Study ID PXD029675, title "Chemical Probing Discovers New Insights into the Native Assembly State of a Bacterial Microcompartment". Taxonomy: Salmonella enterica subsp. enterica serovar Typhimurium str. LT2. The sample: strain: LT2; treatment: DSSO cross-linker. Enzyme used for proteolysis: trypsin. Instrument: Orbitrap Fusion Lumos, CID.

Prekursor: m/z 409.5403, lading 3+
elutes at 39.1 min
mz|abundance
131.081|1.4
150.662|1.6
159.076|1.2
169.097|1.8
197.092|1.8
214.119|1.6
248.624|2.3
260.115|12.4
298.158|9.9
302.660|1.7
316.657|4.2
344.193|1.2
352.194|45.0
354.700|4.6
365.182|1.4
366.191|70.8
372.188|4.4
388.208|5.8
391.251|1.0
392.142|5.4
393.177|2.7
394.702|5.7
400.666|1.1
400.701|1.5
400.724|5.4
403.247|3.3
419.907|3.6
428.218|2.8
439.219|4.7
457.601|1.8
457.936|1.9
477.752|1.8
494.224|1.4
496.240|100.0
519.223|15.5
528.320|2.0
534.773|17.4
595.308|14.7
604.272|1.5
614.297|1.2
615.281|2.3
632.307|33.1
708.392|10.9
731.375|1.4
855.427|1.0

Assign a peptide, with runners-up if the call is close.
1. SANVM[+15.9949]LVGYEK	0.99

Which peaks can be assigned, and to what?
131.08 = a2 | 159.08 = b2 | 214.12 = int NV | 248.62 = y4²⁺ | 298.16 = y5²⁺ | 344.19 = a4 | 354.70 = y6²⁺ | 372.19 = b4 | 388.21 = precursor-CH4SO³⁺ | 428.22 = y7²⁺ | 439.22 = y3 | 477.75 = y8²⁺ | 496.24 = y4 | 519.22 = b5 | 534.77 = y9²⁺ | 595.31 = y5 | 614.30 = b6-H2O | 615.28 = b6-NH3 | 632.31 = b6 | 708.39 = y6 | 731.38 = b7 | 855.43 = y7

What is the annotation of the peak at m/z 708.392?
m/z 708.392 is y6: the last 6 residues (LVGYEK), charge 1+.